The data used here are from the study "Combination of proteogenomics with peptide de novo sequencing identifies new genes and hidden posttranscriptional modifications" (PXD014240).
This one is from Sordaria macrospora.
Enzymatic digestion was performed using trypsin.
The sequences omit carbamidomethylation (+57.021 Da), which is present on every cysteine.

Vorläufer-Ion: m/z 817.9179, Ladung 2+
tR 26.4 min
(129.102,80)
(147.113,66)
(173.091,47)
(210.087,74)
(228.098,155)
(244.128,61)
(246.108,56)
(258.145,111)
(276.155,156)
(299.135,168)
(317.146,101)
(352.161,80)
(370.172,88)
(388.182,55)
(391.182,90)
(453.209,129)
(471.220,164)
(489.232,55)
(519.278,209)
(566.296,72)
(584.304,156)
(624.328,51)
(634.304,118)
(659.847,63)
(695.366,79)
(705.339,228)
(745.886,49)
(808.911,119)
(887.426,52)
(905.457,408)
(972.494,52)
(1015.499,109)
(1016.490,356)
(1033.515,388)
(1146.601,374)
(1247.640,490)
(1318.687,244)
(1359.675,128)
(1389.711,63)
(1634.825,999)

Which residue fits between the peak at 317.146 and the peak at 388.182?
Measured gap 71.036 versus residue mass 71.037: a match to alanine (A).

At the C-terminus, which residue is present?
K, lysine.

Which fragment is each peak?
| m/z | ion |
|---|---|
| 129.102 | y1-H2O |
| 147.113 | y1 |
| 173.091 | internal TA |
| 228.098 | b3-H2O |
| 244.128 | internal DK |
| 246.108 | b3 |
| 258.145 | y2-H2O |
| 276.155 | y2 |
| 299.135 | b4-H2O |
| 317.146 | b4 |
| 370.172 | b5-H2O |
| 388.182 | b5 |
| 391.182 | y3 |
| 471.220 | b6-H2O |
| 489.232 | b6 |
| 519.278 | y4 |
| 584.304 | b7-H2O |
| 624.328 | y11²⁺ |
| 634.304 | y5 |
| 659.847 | y12²⁺ |
| 695.366 | y13²⁺ |
| 705.339 | y6 |
| 745.886 | y14²⁺ |
| 808.911 | p-H2O²⁺ |
| 905.457 | y8 |
| 1015.499 | y9-H2O |
| 1016.490 | y9-NH3 |
| 1033.515 | y9 |
| 1146.601 | y10 |
| 1247.640 | y11 |
| 1318.687 | y12 |
| 1359.675 | b14 |
| 1389.711 | y13 |
| 1634.825 | p |

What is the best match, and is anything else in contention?
  GSTAATIQSIADKN[Deamidated]EK, very strong

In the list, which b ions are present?
b3, b4, b5, b6 and b14.

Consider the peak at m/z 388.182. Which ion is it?
The ion at m/z 388.182 is b5, corresponding to the first 5 residues (GSTAA), charge 1+.